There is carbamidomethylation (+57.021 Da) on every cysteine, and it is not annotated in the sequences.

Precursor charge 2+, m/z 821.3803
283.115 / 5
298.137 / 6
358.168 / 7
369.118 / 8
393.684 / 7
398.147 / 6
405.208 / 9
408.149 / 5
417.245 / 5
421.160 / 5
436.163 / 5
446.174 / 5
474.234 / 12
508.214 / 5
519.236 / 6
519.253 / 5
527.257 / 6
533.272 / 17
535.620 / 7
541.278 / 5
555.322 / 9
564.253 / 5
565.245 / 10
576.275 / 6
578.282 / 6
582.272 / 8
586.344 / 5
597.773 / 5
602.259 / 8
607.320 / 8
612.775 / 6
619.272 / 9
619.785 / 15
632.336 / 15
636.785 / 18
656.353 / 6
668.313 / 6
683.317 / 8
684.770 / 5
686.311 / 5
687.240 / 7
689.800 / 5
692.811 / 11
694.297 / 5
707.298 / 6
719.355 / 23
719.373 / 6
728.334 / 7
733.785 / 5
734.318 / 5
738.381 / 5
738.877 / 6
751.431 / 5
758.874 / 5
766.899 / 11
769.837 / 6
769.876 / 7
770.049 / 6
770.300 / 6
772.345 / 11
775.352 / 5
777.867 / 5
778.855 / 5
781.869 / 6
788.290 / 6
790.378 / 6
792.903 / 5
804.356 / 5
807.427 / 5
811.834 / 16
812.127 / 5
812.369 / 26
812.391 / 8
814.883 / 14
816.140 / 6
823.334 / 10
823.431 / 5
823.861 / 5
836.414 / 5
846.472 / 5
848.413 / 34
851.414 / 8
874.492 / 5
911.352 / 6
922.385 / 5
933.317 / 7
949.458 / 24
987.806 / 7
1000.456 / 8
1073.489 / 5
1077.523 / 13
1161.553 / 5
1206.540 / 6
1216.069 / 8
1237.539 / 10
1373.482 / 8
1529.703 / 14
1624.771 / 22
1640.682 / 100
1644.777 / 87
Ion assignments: y4 = 533.272, y5 +V = 632.336, y6 +S = 719.373, y7 +E = 848.413, y8 +T = 949.458, y9 +Q = 1077.523, y10(2+) +C = 619.272, y11(2+) +F = 692.811, y12(2+) +A = 728.334, b4 = 405.208, b5 +C = 565.245, b11 = 1237.539, parent-18(2+) = 812.369
Best hit: VSAFCQTESVQTER 99%
Intensity explained: 20%
Source protein: CTTNBP2 N-terminal-like protein (Cttnbp2nl, Q99LJ0)
Protein positions: 308-321
Precursor neutral mass: 1640.746 Da
Residues the ladder does not order: V1-S2, T12-R14

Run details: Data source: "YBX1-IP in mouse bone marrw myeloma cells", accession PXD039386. The sample under study is from Mus musculus. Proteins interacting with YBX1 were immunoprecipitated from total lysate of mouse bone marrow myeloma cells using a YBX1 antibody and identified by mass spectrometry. The enzyme used for digestion was trypsin. Instrument used: Q Exactive HF. Fragmentation used: CID.